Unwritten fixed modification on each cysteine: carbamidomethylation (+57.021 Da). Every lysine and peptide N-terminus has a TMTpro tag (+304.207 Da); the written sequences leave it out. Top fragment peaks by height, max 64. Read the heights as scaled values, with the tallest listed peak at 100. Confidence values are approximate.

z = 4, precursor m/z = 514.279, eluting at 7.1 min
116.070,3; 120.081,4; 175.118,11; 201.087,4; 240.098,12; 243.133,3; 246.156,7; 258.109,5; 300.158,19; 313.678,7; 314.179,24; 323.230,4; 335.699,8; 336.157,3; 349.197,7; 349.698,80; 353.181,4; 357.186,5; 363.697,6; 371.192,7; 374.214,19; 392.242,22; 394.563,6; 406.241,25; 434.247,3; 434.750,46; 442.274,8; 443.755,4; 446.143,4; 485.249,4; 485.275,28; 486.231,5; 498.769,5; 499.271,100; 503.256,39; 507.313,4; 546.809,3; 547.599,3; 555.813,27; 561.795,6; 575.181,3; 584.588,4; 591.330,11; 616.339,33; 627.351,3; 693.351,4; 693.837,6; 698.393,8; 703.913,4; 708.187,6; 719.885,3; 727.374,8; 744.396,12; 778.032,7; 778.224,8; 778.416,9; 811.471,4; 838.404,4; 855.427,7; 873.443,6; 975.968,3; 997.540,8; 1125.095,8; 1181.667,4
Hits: {"HGQALGELAEQLEQAR": "confident"}
Modifications: only the fixed ones
Molecular formula: C81[13C]7H145N25[15N]2O29
Monoisotopic mass: 2053.0877 Da
Backbone bonds with an ion: 15 of 15
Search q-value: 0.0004
Protein's organism: Homo sapiens
Residues the ladder does not order: none
Fragment assignments: 175.118 (y(1)), 246.156 (y(2)), 374.214 (y(3)), 503.256 (y(4)), 616.339 (y(5)), 744.396 (y(6)), 873.443 (y(7)), 778.416 (y(14)²⁺), 442.274 (b(1)), 627.351 (b(3)), 314.179 (b(3)²⁺), 698.393 (b(4)), 349.698 (b(4)²⁺), 811.471 (b(5)), 406.241 (b(5)²⁺), 434.750 (b(6)²⁺), 997.540 (b(7)), 499.271 (b(7)²⁺), 555.813 (b(8)²⁺), 1181.667 (b(9)), 591.330 (b(9)²⁺), 719.885 (b(11)²⁺), 357.186 (y(3)-NH3), 485.249 (y(4)-H2O), 486.231 (y(4)-NH3), 300.158 (y(5)-NH3²⁺), 727.374 (y(6)-NH3), 363.697 (y(6)-H2O²⁺), 855.427 (y(7)-H2O), 546.809 (b(8)-H2O²⁺), 201.087 (int AE), 240.098 (int EQ-H2O), 243.133 (int EL), 258.109 (int EQ), 353.181 (int EQL-H2O), 371.192 (int EQL)

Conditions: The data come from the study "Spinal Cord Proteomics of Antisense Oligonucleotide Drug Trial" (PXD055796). Organism(s): Homo sapiens. Recorded for this sample: run type: fraction series; material: spinal cord tissue; extract: high-pH reversed-phase peptide fraction; fraction: 58. Cleavage enzyme: trypsin. Acquisition: HCD on Orbitrap Astral.